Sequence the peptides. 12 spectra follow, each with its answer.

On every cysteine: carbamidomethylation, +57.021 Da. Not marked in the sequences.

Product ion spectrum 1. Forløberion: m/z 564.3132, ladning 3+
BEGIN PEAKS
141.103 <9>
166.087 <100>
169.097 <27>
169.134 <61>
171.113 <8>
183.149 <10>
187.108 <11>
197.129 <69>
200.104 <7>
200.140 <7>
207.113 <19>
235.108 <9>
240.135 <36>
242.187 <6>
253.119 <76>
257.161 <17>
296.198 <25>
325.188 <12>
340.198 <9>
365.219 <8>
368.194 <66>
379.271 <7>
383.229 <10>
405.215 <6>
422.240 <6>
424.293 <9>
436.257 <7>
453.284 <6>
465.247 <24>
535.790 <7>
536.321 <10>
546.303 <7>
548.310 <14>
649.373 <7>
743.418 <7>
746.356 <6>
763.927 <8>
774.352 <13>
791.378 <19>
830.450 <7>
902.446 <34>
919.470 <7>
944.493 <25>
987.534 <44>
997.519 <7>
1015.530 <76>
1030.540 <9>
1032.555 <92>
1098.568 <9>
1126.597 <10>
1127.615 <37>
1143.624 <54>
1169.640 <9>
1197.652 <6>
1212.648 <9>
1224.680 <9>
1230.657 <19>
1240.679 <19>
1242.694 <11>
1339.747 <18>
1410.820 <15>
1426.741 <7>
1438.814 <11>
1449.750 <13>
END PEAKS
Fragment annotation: 166.087 y1, 253.119 y2, 548.310 y5, 1449.750 y14, 242.187 b2, 743.418 b7, 830.450 b8, 944.493 b9, 1015.530 b10, 1143.624 b11, 1240.679 b12, 1339.747 b13, 1438.814 b14, 235.108 y2-H2O, 365.219 y7-H2O^2+, 422.240 y8-H2O^2+, 987.534 y10-H2O, 997.519 b10-H2O, 1126.597 b11-NH3, 1410.820 a14, 296.198 internal PVV, 383.229 internal PVVS, 424.293 internal KPVV
Sequence: LKSRNSGSNAKPVVSF, very strong
Cleavages seen: 10 of 15
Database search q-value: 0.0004

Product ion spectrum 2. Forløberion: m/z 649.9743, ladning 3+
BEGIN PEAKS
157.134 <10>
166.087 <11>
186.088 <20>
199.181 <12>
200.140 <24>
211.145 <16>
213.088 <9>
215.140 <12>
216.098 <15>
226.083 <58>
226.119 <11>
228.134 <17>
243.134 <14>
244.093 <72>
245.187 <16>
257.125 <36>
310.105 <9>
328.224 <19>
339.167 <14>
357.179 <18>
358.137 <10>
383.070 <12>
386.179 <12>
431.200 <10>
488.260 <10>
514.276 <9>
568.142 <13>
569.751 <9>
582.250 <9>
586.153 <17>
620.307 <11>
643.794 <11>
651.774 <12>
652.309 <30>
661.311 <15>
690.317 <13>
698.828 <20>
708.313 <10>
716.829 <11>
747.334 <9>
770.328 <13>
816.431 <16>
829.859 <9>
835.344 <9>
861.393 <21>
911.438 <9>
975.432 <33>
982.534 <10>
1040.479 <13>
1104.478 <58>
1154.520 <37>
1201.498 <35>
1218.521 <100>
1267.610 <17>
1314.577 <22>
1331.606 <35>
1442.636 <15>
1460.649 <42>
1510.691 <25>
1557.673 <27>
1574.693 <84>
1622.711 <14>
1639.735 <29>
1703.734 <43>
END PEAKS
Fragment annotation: 245.187 y2, 386.179 b3, 514.276 b4, 661.311 b5, 861.393 b7, 431.200 b7^2+, 975.432 b8, 1104.478 b9, 1218.521 b10, 1331.606 b11, 1460.649 b12, 1574.693 b13, 1703.734 b14, 911.438 b8-CH4SO, 1040.479 b9-CH4SO, 1154.520 b10-CH4SO, 1201.498 b10-NH3, 1267.610 b11-CH4SO, 1314.577 b11-NH3, 1442.636 b12-H2O, 1510.691 b13-CH4SO, 1557.673 b13-NH3, 1639.735 b14-CH4SO, 200.140 internal NL-CO, 215.140 internal LE-CO, 216.098 internal EN-CO, 226.083 internal EN-H2O, 228.134 internal NL, 243.134 internal LE, 244.093 internal EN, 339.167 internal ENL-H2O, 357.179 internal ENL, 358.137 internal NEN
Sequence: DRNKM(ox)AENENLENEIL, very strong
Cleavages seen: 11 of 15
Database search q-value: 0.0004

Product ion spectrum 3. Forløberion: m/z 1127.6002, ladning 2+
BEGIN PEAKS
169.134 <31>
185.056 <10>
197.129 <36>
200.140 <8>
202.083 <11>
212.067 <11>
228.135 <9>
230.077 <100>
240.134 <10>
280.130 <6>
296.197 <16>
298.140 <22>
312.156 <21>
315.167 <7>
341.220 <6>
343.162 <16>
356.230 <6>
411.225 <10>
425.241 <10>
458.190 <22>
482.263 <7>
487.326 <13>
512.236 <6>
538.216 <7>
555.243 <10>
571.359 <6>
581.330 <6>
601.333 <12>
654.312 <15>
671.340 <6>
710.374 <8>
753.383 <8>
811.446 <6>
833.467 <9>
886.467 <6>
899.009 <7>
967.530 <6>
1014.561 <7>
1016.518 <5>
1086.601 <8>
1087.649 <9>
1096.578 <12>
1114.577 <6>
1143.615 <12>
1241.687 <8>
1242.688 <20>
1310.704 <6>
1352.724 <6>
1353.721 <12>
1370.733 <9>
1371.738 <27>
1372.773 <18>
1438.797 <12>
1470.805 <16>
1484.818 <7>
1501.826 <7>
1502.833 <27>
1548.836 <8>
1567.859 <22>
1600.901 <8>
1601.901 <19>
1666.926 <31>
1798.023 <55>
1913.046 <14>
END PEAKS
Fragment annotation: 487.326 y4, 1087.649 y9, 1372.773 y12, 1501.826 y13, 1600.901 y14, 899.009 y16^2+, 230.077 b2, 343.162 b3, 458.190 b4, 555.243 b5, 654.312 b6, 753.383 b7, 341.220 y3-H2O, 212.067 b2-H2O, 538.216 b5-NH3, 202.083 a2, 315.167 a3, 296.197 internal PVV, 312.156 internal DPV, 356.230 internal KQV, 411.225 internal DPVV, 425.241 internal IDPV, 482.263 internal PVVEG, 581.330 internal PVVEGV
Sequence: DNIDPVVEGVEKQESKKQVL, strong
Cleavages seen: 9 of 19
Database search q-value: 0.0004

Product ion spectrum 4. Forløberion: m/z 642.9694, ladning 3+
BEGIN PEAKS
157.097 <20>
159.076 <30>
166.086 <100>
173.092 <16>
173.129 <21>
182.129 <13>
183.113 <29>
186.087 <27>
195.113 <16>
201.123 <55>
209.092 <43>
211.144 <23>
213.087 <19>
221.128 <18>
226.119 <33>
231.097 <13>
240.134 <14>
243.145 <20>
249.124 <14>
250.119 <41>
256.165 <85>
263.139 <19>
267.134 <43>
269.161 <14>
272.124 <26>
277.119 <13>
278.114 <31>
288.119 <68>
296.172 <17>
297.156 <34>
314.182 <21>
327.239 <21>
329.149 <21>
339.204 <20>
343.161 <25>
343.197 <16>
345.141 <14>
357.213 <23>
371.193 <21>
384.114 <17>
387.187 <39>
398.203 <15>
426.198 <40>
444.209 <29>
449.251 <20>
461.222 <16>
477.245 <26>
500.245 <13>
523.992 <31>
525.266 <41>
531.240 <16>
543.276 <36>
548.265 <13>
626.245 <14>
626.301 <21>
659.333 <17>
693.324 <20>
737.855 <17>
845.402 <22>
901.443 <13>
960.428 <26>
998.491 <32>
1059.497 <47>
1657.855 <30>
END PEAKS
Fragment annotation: 166.086 y1, 267.134 y2, 288.119 b3, 531.240 b5, 659.333 b6, 845.402 b8, 960.428 b9, 1059.497 b10, 737.855 b14^2+, 249.124 y2-H2O, 398.203 b4-H2O, 159.076 a2, 343.197 internal DVK, 345.141 internal DTAG
Sequence: DATKDKADDVKDTAGETF, very strong
Cleavages seen: 9 of 17
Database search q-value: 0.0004

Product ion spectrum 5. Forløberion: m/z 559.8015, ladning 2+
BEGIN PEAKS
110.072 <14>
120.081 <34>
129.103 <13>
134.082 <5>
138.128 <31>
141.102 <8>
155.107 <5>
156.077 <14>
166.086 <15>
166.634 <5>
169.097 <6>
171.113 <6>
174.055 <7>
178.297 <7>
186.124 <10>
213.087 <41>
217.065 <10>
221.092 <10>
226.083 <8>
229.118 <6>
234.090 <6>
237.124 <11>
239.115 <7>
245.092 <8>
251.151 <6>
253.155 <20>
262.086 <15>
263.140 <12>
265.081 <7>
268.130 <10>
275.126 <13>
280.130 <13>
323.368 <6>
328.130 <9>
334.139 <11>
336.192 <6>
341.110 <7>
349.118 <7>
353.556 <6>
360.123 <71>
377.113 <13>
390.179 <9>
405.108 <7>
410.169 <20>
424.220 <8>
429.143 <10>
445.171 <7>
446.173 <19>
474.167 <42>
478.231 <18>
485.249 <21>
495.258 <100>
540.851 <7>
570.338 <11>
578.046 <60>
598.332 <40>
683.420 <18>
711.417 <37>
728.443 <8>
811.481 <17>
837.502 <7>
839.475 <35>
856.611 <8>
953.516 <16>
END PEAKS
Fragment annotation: 166.086 y1, 280.130 y2, 485.249 b4, 598.332 b5, 711.417 b6, 839.475 b7, 953.516 b8, 390.179 y3-H2O, 186.124 a2, 570.338 a5, 683.420 a6, 811.481 a7, 120.081 F immonium
Sequence: NVRDILQNF, very strong
Cleavages seen: 5 of 8
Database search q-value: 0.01

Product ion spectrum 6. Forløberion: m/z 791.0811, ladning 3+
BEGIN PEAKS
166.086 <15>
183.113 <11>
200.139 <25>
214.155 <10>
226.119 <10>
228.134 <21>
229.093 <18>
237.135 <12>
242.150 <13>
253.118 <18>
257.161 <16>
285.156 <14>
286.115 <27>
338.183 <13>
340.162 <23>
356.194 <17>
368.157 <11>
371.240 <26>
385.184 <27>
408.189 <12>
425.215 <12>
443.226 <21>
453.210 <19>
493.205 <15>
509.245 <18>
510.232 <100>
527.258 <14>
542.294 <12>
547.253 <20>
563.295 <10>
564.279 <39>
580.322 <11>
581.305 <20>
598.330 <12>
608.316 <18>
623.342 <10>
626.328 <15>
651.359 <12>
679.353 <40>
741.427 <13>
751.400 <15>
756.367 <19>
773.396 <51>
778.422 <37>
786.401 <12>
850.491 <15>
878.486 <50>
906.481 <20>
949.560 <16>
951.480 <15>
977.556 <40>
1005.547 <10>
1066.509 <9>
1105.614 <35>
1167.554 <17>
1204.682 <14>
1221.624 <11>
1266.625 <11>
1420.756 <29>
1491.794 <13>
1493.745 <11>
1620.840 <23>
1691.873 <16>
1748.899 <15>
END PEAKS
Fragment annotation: 166.086 y1, 253.118 y2, 623.342 y5, 751.400 y7, 951.480 y9, 1066.509 y10, 1167.554 y11, 1266.625 y12, 1493.745 y14, 200.139 b2, 257.161 b3, 443.226 b5, 741.427 b8, 878.486 b9, 977.556 b10, 1105.614 b11, 1204.682 b12, 1420.756 b14, 1491.794 b15, 1620.840 b16, 1691.873 b17, 1748.899 b18, 183.113 b2-NH3, 425.215 b5-H2O, 850.491 a9, 949.560 a10
Sequence: AKGADKAVHVQVTDAEAGKLESF, very strong
Cleavages seen: 16 of 22
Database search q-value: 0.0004

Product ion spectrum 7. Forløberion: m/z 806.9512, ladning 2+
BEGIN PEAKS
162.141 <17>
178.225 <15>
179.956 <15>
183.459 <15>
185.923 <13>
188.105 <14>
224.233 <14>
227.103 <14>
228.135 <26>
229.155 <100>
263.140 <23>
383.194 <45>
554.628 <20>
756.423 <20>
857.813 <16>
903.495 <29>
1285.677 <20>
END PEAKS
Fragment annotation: 229.155 y2, 756.423 b7, 903.495 b8, 1285.677 b12, 383.194 internal PGLD
Sequence: KKAIEDAFPGLDVPL, strong
Cleavages seen: 4 of 14
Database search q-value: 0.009

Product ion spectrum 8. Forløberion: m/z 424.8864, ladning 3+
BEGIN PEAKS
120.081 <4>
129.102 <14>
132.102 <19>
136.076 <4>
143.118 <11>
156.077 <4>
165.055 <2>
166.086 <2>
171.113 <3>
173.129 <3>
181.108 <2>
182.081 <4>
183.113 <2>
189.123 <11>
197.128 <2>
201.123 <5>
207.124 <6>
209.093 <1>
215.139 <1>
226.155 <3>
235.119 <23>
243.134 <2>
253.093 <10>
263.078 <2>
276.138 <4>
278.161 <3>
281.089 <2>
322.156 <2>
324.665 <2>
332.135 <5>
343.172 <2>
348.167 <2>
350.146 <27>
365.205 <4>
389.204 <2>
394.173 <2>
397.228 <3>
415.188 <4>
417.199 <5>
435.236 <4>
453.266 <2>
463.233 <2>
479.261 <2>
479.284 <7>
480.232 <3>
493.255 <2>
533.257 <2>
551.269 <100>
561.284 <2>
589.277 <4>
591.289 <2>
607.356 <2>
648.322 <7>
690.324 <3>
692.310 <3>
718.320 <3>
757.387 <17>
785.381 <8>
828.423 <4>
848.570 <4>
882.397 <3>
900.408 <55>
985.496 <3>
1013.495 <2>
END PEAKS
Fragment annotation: 132.102 y1, 189.123 y2, 365.205 b3, 551.269 b5, 276.138 b5^2+, 648.322 b6, 324.665 b6^2+, 785.381 b7, 900.408 b8, 1013.495 b9, 171.113 y2-H2O, 533.257 b5-H2O, 882.397 b8-H2O, 181.108 a2, 757.387 a7, 985.496 a9, 207.124 internal PH-CO, 235.119 internal PH, 253.093 internal HD, 343.172 internal RAD, 350.146 internal DPH, 463.233 internal PHDI, 480.232 internal HRAD, 591.289 internal PHDIAG
Sequence: AHRADPHDIAGL, very strong
Cleavages seen: 8 of 11
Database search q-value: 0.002

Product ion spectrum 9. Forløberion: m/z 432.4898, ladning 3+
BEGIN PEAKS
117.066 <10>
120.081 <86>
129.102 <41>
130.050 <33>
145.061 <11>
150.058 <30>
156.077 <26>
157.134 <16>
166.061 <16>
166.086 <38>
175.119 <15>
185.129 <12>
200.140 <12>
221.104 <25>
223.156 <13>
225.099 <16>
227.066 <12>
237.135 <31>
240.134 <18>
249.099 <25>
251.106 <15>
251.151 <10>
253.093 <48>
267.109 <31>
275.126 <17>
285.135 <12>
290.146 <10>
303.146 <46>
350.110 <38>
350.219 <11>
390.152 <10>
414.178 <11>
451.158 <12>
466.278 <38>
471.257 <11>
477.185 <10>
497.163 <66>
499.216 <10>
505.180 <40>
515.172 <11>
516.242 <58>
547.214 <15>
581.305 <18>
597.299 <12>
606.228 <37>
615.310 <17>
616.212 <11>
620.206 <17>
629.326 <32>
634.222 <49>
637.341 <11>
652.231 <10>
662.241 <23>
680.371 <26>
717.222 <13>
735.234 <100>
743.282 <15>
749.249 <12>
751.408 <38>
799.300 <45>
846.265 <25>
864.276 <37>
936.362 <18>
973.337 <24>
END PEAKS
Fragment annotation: 166.086 y1, 303.146 y2, 547.214 y4, 662.241 y5, 799.300 y6, 936.362 y7, 130.050 b1, 497.163 b4, 634.222 b5, 749.249 b6, 864.276 b7, 285.135 y2-H2O, 414.178 y3-H2O, 227.066 b2-H2O, 616.212 b5-H2O, 846.265 b7-H2O, 606.228 a5, 390.152 internal DHH, 505.180 internal DDHH, 120.081 F immonium
Sequence: (ac)-SDDHHDDEHF, very strong
Cleavages seen: 8 of 9
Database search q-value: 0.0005

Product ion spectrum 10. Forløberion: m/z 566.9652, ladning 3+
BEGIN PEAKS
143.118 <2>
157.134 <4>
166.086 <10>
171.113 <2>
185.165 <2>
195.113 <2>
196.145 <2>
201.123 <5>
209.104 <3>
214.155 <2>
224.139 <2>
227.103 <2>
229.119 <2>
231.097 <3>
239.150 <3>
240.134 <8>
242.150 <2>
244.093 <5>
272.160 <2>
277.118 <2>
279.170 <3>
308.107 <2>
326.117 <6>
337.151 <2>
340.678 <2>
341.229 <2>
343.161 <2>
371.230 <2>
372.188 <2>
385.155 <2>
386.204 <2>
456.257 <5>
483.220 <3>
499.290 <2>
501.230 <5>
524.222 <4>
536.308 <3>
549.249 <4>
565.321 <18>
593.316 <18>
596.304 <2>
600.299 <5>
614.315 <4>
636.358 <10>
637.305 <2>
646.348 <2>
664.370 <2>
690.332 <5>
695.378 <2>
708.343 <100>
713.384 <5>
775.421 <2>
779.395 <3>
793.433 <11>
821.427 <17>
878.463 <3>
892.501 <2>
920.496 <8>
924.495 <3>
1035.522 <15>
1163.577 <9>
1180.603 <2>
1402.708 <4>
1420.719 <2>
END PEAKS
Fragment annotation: 166.086 y1, 279.170 y2, 536.308 y4, 664.370 y5, 779.395 y6, 878.463 y7, 341.229 b3, 456.257 b4, 593.316 b5, 708.343 b6, 821.427 b7, 920.496 b8, 1035.522 b9, 1163.577 b10, 646.348 b11^2+, 1420.719 b12, 690.332 b6-H2O, 1402.708 b12-H2O, 157.134 a2, 565.321 a5, 793.433 a7, 892.501 a8, 201.123 internal DI-CO, 229.119 internal DI, 244.093 internal DQ, 343.161 internal VDQ, 371.230 internal KEL, 372.188 internal DQK, 386.204 internal QKE, 499.290 internal QKEL, 501.230 internal DQKE, 524.222 internal RDHD
Sequence: AIRDHDIVDQKELF, very strong
Cleavages seen: 11 of 13
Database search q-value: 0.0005

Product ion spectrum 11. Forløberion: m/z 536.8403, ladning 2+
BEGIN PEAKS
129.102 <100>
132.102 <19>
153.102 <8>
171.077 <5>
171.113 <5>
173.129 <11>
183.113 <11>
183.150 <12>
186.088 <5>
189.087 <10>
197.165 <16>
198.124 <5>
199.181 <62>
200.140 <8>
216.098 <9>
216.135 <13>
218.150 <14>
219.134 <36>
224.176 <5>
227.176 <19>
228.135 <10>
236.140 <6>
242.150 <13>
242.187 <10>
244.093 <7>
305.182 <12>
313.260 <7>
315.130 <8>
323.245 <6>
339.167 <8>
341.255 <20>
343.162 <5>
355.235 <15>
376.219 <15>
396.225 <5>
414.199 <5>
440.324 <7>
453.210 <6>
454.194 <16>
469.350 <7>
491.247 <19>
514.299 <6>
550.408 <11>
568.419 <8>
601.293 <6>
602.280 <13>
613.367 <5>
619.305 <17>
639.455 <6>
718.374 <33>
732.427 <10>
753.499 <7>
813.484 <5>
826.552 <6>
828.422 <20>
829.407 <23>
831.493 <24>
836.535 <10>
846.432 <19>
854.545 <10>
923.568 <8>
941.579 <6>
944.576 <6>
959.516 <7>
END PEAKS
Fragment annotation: 132.102 y1, 219.134 y2, 732.427 y7, 831.493 y8, 944.576 y9, 242.187 b2, 341.255 b3, 469.350 b4, 568.419 b5, 639.455 b6, 753.499 b7, 854.545 b8, 941.579 b9, 813.484 y8-H2O, 224.176 b2-H2O, 323.245 b3-H2O, 550.408 b5-H2O, 836.535 b8-H2O, 923.568 b9-H2O, 313.260 a3, 826.552 a8, 440.324 internal IVKV
Sequence: KIVKVANTSL, very strong
Cleavages seen: 9 of 9
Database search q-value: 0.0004

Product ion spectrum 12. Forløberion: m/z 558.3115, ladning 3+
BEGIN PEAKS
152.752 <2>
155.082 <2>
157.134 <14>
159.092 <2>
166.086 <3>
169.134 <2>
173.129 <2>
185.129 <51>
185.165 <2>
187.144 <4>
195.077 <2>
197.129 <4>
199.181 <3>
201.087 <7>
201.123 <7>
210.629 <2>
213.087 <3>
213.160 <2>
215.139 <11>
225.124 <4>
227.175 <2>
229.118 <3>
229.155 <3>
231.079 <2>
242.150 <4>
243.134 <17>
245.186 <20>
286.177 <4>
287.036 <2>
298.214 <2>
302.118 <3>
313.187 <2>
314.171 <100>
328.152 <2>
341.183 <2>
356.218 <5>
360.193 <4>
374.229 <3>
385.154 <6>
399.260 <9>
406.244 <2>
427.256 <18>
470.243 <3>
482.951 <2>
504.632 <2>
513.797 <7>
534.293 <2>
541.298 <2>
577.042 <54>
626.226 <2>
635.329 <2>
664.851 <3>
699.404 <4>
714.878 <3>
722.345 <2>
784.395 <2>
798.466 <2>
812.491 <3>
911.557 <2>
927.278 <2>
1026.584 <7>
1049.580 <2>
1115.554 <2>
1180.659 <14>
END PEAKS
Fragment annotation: 245.186 y2, 229.118 b2, 699.404 b6, 812.491 b7, 911.557 b8, 1026.584 b9, 513.797 b9^2+, 1180.659 b11, 714.878 b13^2+, 227.175 y2-H2O, 201.123 a2
Sequence: IDDKKVLVDPGM(ox)TIL, strong
Cleavages seen: 7 of 14
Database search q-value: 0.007

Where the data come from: Taxon: Caenorhabditis elegans. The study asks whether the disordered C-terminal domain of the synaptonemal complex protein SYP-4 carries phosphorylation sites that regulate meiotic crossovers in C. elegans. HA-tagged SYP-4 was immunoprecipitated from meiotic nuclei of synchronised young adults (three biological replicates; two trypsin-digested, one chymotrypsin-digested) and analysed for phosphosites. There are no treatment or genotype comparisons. Proteolytic enzyme: chymotrypsin.